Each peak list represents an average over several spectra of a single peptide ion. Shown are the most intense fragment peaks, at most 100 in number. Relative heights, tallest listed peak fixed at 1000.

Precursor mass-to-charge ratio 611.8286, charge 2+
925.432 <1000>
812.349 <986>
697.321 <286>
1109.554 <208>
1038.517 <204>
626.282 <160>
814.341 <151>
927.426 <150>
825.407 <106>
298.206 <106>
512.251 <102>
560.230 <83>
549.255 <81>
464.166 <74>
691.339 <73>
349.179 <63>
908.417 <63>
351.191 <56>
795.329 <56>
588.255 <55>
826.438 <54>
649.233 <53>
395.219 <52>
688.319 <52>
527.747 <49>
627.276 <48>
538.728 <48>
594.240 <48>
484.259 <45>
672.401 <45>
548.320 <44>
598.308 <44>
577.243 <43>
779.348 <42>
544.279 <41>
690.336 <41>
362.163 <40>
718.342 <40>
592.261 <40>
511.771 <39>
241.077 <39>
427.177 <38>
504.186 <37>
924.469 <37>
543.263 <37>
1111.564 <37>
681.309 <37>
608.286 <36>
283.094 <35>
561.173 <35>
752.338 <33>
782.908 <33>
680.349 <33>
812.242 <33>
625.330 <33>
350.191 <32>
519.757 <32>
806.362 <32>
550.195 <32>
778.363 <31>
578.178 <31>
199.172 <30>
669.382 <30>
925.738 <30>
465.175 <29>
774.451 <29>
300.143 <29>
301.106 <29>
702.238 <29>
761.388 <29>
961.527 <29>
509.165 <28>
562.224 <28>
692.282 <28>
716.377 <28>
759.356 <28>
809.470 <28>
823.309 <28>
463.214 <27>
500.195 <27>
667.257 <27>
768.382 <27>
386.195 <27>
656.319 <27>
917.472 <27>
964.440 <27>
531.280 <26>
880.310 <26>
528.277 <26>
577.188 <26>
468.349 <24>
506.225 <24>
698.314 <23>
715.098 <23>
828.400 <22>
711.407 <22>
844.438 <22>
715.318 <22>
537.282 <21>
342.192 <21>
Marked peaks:
349.179  y3 +MAK
512.251  y4 +Y
626.282  y5 +N
697.321  y6 +A
812.349  y7 +N(+0.98)
925.432  y8 +L
463.214  y8^2+
1038.517  y9 +I
519.757  y9^2+
1109.554  y10 +A
298.206  b3 +IAI
711.407  b7
795.329  y7-NH3
908.417  y8-NH3
301.106  internal N(+0.98)AN
342.192  internal ILN(+0.98)
464.166  internal N(+0.98)ANY
465.175  internal N(+0.98)ANY M+1
627.276  y5 M+1
698.314  y6 M+1
Plausible peptides:
1. IAILN(+0.98)ANYMAK, very likely, 85%
2. IAILNAN(+0.98)YMAK, long shot, 10%
The site of the modification is ambiguous.
Modified residues: deamidation on N5; Formula: C55H91N13O16S; Cleavages seen: 8 of 10; Order taken from the database: M9-K11

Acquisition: Derived from Zea mays. MS/MS fragmentation: CID.